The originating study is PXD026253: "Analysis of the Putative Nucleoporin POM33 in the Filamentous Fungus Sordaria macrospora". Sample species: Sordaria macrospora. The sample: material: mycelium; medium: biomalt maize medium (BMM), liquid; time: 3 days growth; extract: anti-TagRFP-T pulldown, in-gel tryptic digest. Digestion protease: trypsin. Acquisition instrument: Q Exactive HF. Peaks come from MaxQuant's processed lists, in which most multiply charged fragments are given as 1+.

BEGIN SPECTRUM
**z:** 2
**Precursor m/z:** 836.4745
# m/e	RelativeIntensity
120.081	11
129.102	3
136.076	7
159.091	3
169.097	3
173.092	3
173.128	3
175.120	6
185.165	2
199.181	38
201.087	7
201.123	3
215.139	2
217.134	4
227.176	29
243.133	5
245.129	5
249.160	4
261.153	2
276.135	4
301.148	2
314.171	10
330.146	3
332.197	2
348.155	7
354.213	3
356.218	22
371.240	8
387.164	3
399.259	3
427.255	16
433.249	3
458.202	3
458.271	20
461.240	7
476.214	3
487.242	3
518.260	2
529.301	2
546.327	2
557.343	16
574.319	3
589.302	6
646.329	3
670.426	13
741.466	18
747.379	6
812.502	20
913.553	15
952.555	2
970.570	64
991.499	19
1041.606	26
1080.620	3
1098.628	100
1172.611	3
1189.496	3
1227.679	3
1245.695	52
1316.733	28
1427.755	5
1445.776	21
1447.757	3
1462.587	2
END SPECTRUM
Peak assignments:
175.120 → y1
371.240 → y3
458.271 → y4
557.343 → y5
670.426 → y6
741.466 → y7
812.502 → y8
913.553 → y9
970.570 → y10
1041.606 → y11
1098.628 → y12
1245.695 → y13
1316.733 → y14
1445.776 → y15
227.176 → b2
356.218 → b3
427.255 → b4
574.319 → b5
354.213 → y3-NH3
952.555 → y10-H2O
1080.620 → y12-H2O
1227.679 → y13-H2O
1427.755 → y15-H2O
199.181 → a2
399.259 → a4
546.327 → a5
173.092 → internal-TA
201.087 → internal-EA
215.139 → internal-IE-CO
243.133 → internal-IE
276.135 → internal-AFG
314.171 → internal-IEA
330.146 → internal-EAF-H2O
348.155 → internal-EAF
461.240 → internal-IEAF
120.081 → imm F
Interpretation: LIEAFGAGTAAIVSPVR, 99%
Formula: C76H126N20O22 | Calculated mass: 1670.9356 Da | Precursor error: -0.7 ppm | Intensity explained: 85% | Bonds covered: 14 of 16 | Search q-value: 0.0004 | Precursor neutral mass: 1670.934 Da